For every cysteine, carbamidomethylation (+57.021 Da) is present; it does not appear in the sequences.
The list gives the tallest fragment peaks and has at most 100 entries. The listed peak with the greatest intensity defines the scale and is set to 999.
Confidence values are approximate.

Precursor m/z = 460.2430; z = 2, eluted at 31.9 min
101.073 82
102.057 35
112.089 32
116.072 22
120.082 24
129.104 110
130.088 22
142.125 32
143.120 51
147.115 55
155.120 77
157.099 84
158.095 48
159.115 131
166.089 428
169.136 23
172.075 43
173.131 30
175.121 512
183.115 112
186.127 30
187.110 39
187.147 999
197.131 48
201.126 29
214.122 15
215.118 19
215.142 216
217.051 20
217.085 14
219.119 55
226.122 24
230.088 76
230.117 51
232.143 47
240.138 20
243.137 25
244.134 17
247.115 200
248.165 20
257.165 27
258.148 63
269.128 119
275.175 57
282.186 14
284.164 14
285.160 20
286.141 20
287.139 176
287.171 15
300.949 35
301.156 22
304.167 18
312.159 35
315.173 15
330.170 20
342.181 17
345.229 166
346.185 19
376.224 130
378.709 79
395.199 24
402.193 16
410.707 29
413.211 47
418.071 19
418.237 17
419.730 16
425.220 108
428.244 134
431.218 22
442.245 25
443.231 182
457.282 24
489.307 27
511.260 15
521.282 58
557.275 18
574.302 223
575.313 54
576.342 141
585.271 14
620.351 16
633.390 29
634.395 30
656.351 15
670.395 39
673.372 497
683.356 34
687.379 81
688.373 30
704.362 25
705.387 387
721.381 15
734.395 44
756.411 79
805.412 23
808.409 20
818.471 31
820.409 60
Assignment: VM[Oxidation]VNDLGR (confidence 99%)
Mods: oxidation on M2; Formula: C37H66N12O13S; Monoisotopic mass: 918.4593 Da; Matched intensity: 34%; Backbone bonds with an ion: 6 of 7; Source protein: Translation initiation factor IF-2 (infB, A0A1D2K5S3); Position in protein: 494-501; Taxon: Brochothrix thermosphacta; Precursor neutral mass: 918.471 Da; Residues the ladder does not order: N4-D5
Fragment assignments: 112.089 R-NH3 immonium, 158.095 y1-NH3+, 175.121 y1+, 183.115 b2-CH4SO+, 215.118 y2-NH3+, 219.119 a2+, 232.143 y2+, 247.115 b2+, 282.186 b3-CH4SO+, 345.229 y3+, 346.185 b3+, 378.709 y7-CH4SO++, 402.193 y7-NH3++, 410.707 y7++, 428.244 precursor-CH4SO++, 442.245 y4-H2O+, 443.231 y4-NH3+, 511.260 b5-CH4SO+, 557.275 y5-NH3+, 574.302 y5+, 656.351 y6-NH3+, 673.372 y6+, 756.411 y7-CH4SO+, 820.409 y7+
Apparently also in the isolation window: TLESITQK, charge 2, m/z 460.27; its peaks: 147.115 y1+, 215.142 b2+, 275.175 y2+, 376.224 y3+, 431.218 b4+, 489.307 y4+, 576.342 y5+, 705.387 y6+, 818.471 y7+

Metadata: Sample conditions: material: bacterial cells; medium: meat simulation medium; time: exponential growth phase. The proteins underwent trypsin digestion. Instrument = Q Exactive HF-X; fragmentation = HCD.